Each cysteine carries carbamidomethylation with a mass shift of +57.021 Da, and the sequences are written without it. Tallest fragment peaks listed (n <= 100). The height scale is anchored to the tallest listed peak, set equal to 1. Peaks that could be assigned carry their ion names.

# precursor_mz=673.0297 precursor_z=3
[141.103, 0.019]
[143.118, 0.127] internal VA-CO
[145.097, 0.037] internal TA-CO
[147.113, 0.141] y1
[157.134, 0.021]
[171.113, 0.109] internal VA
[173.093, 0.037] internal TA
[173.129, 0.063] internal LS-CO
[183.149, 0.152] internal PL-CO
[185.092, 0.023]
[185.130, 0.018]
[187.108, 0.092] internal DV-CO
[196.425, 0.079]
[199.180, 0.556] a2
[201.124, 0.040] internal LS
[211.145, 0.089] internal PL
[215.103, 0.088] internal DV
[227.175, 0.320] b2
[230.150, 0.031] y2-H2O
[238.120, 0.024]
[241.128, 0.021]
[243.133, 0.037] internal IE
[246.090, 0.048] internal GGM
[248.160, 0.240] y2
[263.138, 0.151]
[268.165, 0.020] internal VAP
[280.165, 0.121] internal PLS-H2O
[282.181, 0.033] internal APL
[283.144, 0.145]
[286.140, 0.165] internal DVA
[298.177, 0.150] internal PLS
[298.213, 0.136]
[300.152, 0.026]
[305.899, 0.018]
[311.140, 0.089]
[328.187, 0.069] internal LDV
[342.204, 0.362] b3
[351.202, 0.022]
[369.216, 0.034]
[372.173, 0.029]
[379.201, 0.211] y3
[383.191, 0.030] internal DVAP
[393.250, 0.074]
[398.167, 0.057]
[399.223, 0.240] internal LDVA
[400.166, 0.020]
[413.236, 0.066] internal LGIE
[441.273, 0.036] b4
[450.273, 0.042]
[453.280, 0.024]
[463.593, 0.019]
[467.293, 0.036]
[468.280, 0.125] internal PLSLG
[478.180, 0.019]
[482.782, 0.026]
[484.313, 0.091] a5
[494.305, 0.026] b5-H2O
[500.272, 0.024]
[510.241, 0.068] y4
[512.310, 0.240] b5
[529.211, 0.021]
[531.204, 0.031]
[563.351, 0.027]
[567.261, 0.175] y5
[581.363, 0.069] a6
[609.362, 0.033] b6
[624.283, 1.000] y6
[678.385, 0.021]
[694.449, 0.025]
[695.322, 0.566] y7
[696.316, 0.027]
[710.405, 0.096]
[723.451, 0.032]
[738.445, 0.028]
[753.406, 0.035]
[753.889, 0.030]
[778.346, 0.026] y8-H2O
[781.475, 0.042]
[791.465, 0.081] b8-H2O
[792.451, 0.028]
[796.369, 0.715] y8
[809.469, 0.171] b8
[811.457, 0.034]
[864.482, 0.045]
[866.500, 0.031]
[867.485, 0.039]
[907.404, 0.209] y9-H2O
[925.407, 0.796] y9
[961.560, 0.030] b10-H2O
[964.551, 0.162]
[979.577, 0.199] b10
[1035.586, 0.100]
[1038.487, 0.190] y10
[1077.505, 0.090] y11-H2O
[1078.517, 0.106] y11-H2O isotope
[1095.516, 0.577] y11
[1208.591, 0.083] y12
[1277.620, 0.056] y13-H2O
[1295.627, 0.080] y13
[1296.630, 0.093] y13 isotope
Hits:
1. LLDVAPLSLGIETAGGMMTK (confident)
Modified residues: none | Chemical formula: C88H153N21O28S2 | Explained intensity: 82% | Cleavages seen: 18 of 19 | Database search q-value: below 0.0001 | Species: Sordaria macrospora | Measured neutral mass: 2016.067 Da | Peptide ends: one end was not made by the enzyme

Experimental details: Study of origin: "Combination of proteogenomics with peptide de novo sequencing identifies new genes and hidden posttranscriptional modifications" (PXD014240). Source organism: Sordaria macrospora. Sample details: strain: R19027 (wild type); genotype: wild type; genome: PRJNA391581; material: mycelium; time: 7 days; medium: BMM liquid medium; method: trypsin digestion, pH 8. Cleaved with trypsin.